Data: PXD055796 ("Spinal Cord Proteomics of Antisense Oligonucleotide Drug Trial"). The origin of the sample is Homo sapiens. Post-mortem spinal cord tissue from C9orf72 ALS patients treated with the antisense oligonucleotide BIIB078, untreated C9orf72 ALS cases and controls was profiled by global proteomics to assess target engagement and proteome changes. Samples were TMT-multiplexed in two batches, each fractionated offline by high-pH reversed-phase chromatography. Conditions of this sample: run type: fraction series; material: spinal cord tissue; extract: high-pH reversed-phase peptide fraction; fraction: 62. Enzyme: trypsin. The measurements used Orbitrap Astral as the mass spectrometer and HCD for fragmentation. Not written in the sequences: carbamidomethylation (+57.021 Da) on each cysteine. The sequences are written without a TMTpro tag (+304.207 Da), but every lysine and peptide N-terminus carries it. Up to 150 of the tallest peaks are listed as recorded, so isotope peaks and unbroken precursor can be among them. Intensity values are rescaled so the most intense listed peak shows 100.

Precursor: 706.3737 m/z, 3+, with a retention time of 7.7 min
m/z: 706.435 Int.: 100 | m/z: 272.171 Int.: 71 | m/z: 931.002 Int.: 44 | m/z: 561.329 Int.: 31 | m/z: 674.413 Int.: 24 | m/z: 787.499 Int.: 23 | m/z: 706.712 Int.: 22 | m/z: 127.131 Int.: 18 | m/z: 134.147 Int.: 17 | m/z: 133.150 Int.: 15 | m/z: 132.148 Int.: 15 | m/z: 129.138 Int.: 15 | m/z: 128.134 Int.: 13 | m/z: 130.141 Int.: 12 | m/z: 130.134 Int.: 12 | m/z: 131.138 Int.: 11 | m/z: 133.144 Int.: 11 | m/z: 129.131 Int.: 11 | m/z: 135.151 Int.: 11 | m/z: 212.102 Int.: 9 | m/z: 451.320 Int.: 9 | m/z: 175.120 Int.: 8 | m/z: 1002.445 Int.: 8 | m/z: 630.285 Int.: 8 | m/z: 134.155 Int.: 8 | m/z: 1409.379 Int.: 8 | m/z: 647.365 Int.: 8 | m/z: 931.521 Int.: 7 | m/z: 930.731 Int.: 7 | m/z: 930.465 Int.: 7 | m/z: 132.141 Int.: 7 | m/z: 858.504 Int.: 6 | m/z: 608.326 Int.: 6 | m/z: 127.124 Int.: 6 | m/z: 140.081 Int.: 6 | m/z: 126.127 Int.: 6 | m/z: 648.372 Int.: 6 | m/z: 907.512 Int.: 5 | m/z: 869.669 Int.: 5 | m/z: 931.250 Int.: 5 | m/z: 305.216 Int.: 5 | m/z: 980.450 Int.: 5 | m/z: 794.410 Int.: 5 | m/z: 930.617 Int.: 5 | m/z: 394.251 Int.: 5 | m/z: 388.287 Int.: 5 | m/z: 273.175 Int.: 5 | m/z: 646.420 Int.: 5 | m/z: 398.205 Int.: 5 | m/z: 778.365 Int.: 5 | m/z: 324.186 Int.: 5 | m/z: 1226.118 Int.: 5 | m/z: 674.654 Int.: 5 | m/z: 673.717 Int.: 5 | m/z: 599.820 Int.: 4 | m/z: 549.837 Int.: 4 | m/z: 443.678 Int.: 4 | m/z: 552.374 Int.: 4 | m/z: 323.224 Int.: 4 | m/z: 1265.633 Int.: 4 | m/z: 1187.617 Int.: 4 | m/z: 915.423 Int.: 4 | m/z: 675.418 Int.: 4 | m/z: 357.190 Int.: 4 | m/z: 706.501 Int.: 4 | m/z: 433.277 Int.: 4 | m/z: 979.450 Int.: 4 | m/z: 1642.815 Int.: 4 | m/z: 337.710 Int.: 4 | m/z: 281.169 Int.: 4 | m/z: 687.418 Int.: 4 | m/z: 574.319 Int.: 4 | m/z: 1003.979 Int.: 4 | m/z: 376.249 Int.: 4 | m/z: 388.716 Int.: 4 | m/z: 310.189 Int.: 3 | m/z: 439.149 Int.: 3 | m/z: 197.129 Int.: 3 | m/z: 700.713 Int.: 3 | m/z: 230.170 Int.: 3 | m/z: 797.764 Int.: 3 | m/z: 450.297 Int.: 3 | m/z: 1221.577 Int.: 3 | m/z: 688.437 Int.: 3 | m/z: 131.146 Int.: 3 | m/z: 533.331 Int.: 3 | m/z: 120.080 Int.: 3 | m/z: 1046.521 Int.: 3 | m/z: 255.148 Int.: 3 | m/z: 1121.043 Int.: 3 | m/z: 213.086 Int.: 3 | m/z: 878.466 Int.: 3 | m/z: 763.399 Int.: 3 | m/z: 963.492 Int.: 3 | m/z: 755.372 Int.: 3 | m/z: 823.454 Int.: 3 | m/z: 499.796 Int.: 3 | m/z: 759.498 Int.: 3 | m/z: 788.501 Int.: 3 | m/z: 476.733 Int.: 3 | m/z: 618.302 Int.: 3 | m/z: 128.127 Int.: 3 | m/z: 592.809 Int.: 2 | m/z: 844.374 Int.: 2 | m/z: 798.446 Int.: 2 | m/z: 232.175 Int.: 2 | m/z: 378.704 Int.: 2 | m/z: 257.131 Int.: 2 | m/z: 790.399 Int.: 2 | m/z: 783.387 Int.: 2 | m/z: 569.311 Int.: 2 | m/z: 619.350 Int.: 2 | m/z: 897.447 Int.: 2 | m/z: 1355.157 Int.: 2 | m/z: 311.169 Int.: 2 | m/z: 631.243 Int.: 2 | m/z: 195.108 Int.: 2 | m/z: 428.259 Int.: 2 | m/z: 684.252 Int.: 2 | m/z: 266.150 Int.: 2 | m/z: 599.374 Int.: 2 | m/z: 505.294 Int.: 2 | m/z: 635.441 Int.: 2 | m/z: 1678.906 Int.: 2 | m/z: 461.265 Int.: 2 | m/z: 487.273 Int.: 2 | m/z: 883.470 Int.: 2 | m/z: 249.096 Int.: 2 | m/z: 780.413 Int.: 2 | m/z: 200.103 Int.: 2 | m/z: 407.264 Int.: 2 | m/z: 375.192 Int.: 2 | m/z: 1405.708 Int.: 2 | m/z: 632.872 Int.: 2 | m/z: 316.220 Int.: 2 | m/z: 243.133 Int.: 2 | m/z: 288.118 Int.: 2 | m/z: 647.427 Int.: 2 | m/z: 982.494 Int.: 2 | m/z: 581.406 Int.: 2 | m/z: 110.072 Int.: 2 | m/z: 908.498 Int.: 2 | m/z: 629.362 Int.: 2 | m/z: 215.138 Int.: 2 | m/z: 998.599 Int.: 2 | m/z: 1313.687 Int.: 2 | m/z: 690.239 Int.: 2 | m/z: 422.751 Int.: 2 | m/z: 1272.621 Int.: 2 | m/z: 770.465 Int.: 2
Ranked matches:
1) AGQLIQTVSAVDQDDPR, confident, 99%
Molecular formula: C83[13C]7H150N24[15N]2O32
Calculated monoisotopic mass: 2116.1085 Da
Precursor mass error: -4.4 ppm
Backbone bonds with an ion: 11 of 16
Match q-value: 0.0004
Source protein: Cadherin-20 (CDH20, Q9HBT6)
Taxon: Homo sapiens
Labelled peaks: reporter 126.13; reporter 127.12; reporter 127.13; reporter 128.13; reporter 128.13; reporter 129.13; reporter 129.14; reporter 130.13; reporter 130.14; reporter 131.14; reporter 131.15; reporter 132.14; reporter 132.15; reporter 133.14; reporter 133.15; reporter 134.15; reporter 134.16; reporter 135.15; y1 175.12; y2-NH3 255.15; y2 272.17; y2 iso1 273.18; intact tag 305.22; b1 376.25; b2 433.28; a3 533.33; b3 561.33; y5 630.29; a4 646.42; a4 iso1 647.43; b4 674.41; b4 iso1 675.42; a5 759.50; b5-NH3 770.47; b5 787.50; b5 iso1 788.50; y7 844.37; y8 915.42; b7-H2O 998.60; y9 1002.45